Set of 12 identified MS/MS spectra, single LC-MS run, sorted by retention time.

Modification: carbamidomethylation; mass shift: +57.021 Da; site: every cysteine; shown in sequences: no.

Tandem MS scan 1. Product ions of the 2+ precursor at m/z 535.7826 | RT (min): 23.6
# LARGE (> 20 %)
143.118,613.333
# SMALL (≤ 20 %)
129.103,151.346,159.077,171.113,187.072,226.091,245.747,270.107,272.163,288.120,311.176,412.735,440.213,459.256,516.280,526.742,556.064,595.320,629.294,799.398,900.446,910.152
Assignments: 459.256 = y5, 516.280 = y6, 613.333 = y7, 799.398 = y9, 900.446 = y10, 171.113 = b2, 272.163 = b3, 129.103 = y1-H2O, 595.320 = y7-H2O, 311.176 = b4-H2O, 440.213 = b5-H2O, 143.118 = a2, 159.077 = internal TG, 187.072 = internal GE, 270.107 = internal TGE-H2O, 288.120 = internal TGE
Assignment: GLTGEPGPAGSK
Confidence: strong, 90%
Chemical formula: C45H75N13O17; Bonds covered: 5 of 11

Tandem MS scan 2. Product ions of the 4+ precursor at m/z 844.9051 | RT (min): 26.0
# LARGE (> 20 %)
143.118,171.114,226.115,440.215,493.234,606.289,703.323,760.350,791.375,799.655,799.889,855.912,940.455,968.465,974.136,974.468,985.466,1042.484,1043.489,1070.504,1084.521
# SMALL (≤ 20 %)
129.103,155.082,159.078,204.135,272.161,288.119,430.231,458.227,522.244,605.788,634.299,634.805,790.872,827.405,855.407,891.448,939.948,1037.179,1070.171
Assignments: 204.135 = y2, 703.323 = y7, 760.350 = y8, 985.466 = y10, 493.234 = y10²⁺, 1042.484 = y11, 605.788 = y13²⁺, 634.299 = y14²⁺, 171.114 = b2, 272.161 = b3, 458.227 = b5, 129.103 = y1-H2O, 440.215 = b5-H2O, 143.118 = a2, 430.231 = a5, 288.119 = internal TGE, 634.805 = y14²⁺ 13C, 1043.489 = y11 13C
Assignment: GLTGEPGPAGSKGETGSKGEPGSAGPAGPQGPSGEEGK
Confidence: strong, 90%
Chemical formula: C139H222N42O56; Bonds covered: 10 of 37; Taxon: Pogona vitticeps

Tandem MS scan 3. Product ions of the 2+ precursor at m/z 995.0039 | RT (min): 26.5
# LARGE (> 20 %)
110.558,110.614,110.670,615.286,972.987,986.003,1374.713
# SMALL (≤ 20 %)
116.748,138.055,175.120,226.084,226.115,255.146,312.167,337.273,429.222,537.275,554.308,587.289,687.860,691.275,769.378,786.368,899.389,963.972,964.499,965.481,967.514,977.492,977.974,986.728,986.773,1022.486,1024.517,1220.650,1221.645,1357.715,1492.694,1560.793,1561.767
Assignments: 175.120 = y1, 554.308 = y6, 967.514 = y11, 1024.517 = y12, 1220.650 = y14, 1374.713 = y16, 687.860 = y16²⁺, 1560.793 = y18, 429.222 = b4, 615.286 = b6, 965.481 = b10, 1022.486 = b11, 1492.694 = b17, 255.146 = y2-NH3, 312.167 = y3-NH3, 537.275 = y6-NH3, 587.289 = b13-NH3²⁺, 986.003 = parent-H2O²⁺, 1221.645 = y14 13C
Assignment: TGNRGEPGPVGPAGSTGPAGPR
Confidence: strong, 90%
Chemical formula: C82H133N29O29; Bonds covered: 8 of 21; Taxon: Pogona vitticeps

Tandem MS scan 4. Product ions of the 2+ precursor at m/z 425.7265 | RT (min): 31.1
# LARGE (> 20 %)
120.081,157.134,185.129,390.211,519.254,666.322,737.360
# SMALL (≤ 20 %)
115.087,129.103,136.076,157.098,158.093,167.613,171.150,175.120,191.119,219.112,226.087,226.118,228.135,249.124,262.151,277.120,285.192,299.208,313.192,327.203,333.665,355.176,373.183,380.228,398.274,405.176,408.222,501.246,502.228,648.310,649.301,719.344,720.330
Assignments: 175.120 = y1, 262.151 = y2, 390.211 = y3, 519.254 = y4, 666.322 = y5, 333.665 = y5²⁺, 737.360 = y6, 185.129 = b2, 158.093 = y1-NH3, 373.183 = y3-NH3, 501.246 = y4-H2O, 502.228 = y4-NH3, 648.310 = y5-H2O, 649.301 = y5-NH3, 719.344 = y6-H2O, 720.330 = y6-NH3, 157.134 = a2, 191.119 = internal AF-CO, 219.112 = internal AF, 249.124 = internal FE-CO, 277.120 = internal FE, 405.176 = internal FEQ, 120.081 = F immonium
Assignment: LAFEQSR
Confidence: very strong, 99%
Chemical formula: C37H59N11O12; Bonds covered: 6 of 6; Taxon: Pogona vitticeps

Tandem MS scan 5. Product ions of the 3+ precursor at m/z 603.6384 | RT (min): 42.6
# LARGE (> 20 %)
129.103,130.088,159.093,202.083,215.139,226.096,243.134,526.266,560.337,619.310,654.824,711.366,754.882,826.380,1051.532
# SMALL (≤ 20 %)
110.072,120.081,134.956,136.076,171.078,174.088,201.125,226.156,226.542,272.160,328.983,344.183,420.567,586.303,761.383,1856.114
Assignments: 826.380 = y8, 1051.532 = y10, 526.266 = y10²⁺, 619.310 = y11²⁺, 654.824 = y12²⁺, 711.366 = y13²⁺, 754.882 = y14²⁺, 202.083 = b2, 129.103 = y1-H2O, 130.088 = y1-NH3, 174.088 = a2, 201.125 = internal SL, 226.156 = internal PK, 272.160 = internal SLA, 110.072 = H immonium, 159.093 = W immonium
Assignment: NSVSLAWPKPEHDGGSK
Confidence: strong, 90%
Chemical formula: C79H121N23O26; Bonds covered: 7 of 16; Taxon: Pogona vitticeps

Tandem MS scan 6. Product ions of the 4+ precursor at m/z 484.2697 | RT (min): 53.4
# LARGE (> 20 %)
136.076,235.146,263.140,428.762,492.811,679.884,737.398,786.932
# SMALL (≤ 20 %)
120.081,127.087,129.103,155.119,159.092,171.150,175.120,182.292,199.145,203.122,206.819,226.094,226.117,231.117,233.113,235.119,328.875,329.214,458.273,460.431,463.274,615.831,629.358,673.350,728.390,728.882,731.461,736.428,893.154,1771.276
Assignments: 731.461 = y6, 492.811 = y8²⁺, 328.875 = y8³⁺, 629.358 = y11²⁺, 679.884 = y12²⁺, 737.398 = y13²⁺, 786.932 = y14²⁺, 263.140 = b2, 129.103 = y1-H2O, 728.390 = y13-H2O²⁺, 728.882 = y13-NH3²⁺, 235.146 = a2, 171.150 = internal VV-CO, 199.145 = internal VV, 120.081 = F immonium, 136.076 = Y immonium
Assignment: VYVVDTGTDPRAPRLFK
Confidence: strong, 90%
Chemical formula: C88H140N24O25; Bonds covered: 7 of 16; Taxon: Pogona vitticeps

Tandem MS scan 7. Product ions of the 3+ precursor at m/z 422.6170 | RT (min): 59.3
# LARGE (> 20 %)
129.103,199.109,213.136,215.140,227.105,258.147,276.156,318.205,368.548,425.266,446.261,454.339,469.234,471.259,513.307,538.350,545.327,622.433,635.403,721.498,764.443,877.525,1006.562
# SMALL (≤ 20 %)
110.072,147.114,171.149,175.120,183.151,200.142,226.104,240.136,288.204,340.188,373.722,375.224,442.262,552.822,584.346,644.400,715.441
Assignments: 147.114 = y1, 276.156 = y2, 375.224 = y3, 446.261 = y4, 545.327 = y5, 644.400 = y6, 715.441 = y7, 454.339 = b4, 622.433 = b6, 721.498 = b7, 129.103 = y1-H2O, 258.147 = y2-H2O
Assignment: KIIVPAVVAVEK
Confidence: strong, 90%
Chemical formula: C60H108N14O15; Bonds covered: 8 of 11; Taxon: Pogona vitticeps
Apparently also in the isolation window: AKEIAAPELEPLHLR (4+), giving 175.120 = y1, 200.142 = b2, 288.204 = y2, 425.266 = y3, 513.307 = b5, 538.350 = y4, 584.346 = b6, 635.403 = y5, 764.443 = y6, 877.525 = y7

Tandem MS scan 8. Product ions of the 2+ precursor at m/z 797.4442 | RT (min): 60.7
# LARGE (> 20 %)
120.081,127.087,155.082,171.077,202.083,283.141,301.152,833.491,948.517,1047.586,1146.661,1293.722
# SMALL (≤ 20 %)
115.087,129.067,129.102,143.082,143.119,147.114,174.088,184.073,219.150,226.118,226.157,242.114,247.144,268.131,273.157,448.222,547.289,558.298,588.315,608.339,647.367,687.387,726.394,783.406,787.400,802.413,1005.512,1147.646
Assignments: 147.114 = y1, 608.339 = y5, 833.491 = y7, 948.517 = y8, 1047.586 = y9, 1146.661 = y10, 1293.722 = y11, 647.367 = y11²⁺, 202.083 = b2, 301.152 = b3, 448.222 = b4, 547.289 = b5, 129.102 = y1-H2O, 184.073 = b2-H2O, 283.141 = b3-H2O, 174.088 = a2, 273.157 = a3, 219.150 = internal VF-CO, 226.157 = internal PK, 247.144 = internal VF, 588.315 = internal PKQSF, 687.387 = internal PKQSFV, 120.081 = F immonium
Assignment: NSVFVVDPKQSFVK
Confidence: very strong, 99%
Chemical formula: C74H116N18O21; Bonds covered: 8 of 13; Taxon: Pogona vitticeps

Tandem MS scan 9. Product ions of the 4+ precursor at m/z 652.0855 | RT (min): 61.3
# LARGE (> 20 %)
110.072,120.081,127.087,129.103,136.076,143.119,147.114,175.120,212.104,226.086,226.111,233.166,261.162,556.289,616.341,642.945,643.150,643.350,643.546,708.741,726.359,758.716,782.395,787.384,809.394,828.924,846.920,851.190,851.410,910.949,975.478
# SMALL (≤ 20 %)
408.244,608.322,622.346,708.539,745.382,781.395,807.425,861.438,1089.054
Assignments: 147.114 = y1, 861.438 = y8, 556.289 = y10²⁺, 781.395 = y14²⁺, 846.920 = y15²⁺, 910.949 = y16²⁺, 975.478 = y17²⁺, 1089.054 = y19²⁺, 726.359 = y19³⁺, 758.716 = y20³⁺, 782.395 = y21³⁺, 261.162 = b2, 129.103 = y1-H2O, 233.166 = a2, 212.104 = internal PN, 110.072 = H immonium, 120.081 = F immonium
Assignment: IFAPNIEQMHVVDHLKGSPSEEK
Confidence: strong, 90%
Chemical formula: C115H181N31O36S; Bonds covered: 10 of 22; Taxon: Pogona vitticeps

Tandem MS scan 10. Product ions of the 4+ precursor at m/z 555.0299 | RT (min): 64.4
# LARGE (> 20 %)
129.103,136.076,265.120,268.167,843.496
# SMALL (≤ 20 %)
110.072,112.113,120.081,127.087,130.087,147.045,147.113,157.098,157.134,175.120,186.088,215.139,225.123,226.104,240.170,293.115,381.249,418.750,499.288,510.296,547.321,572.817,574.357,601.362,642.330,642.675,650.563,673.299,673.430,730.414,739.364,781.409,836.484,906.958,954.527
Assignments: 147.113 = y1, 574.357 = y5, 673.430 = y6, 836.484 = y7, 418.750 = y7²⁺, 781.409 = y14²⁺, 642.330 = y17³⁺, 293.115 = b2, 129.103 = y1-H2O, 130.087 = y1-NH3, 265.120 = a2, 110.072 = H immonium, 136.076 = Y immonium
Assignment: YEISYHEGVATMYVKDIAK
Confidence: strong, 90%
Chemical formula: C101H153N23O31S; Bonds covered: 6 of 18; Taxon: Pogona vitticeps

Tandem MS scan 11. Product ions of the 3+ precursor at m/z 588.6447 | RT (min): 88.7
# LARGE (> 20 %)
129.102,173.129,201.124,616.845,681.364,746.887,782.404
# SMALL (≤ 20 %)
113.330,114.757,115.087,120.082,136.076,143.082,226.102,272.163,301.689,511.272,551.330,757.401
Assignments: 301.689 = y5²⁺, 551.330 = y10²⁺, 616.845 = y11²⁺, 681.364 = y12²⁺, 746.887 = y13²⁺, 782.404 = y14²⁺, 201.124 = b2, 272.163 = b3, 757.401 = y7-NH3, 173.129 = a2
Assignment: SLAMEMILTGDRLSAR
Confidence: strong, 90%
Chemical formula: C73H130N22O24S2; Bonds covered: 6 of 15; Taxon: Pogona vitticeps

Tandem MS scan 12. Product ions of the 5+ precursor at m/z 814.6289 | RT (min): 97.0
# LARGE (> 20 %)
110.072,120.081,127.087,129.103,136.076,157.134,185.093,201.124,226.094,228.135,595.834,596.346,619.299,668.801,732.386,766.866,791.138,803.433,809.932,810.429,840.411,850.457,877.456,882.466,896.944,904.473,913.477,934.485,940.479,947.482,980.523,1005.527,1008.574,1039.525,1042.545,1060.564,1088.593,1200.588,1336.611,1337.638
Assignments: 619.299 = y5, 732.386 = y6, 803.433 = y7, 904.473 = y8, 1005.527 = y9, 1088.593 = y20²⁺, 228.135 = b2, 1336.611 = b11, 668.801 = b11²⁺, 766.866 = b13²⁺, 840.411 = b14²⁺, 896.944 = b15²⁺, 947.482 = b16²⁺, 201.124 = internal TV, 110.072 = H immonium, 120.081 = F immonium, 136.076 = Y immonium
Assignment: LNYKEHDFSMAPVFITPLVDRTVVAGYTTALNCAVR
Confidence: strong, 90%
Chemical formula: C183H286N48O53S2; Bonds covered: 11 of 35; Taxon: Pogona vitticeps

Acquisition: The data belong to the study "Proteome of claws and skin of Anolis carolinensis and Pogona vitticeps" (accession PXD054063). The study covers Anolis carolinensis and Pogona vitticeps. The study tests whether genes linked to claws (hair keratin homologs and epidermal differentiation complex genes EDYM1 and EDCCs) are expressed as proteins in lizard claws. Claws or claw-bearing toes and skin of the green anole and bearded dragon were compared by shotgun proteomics. Sample details: material: back skin. The sample was digested using trypsin. Acquired on Orbitrap Exploris 480 with HCD.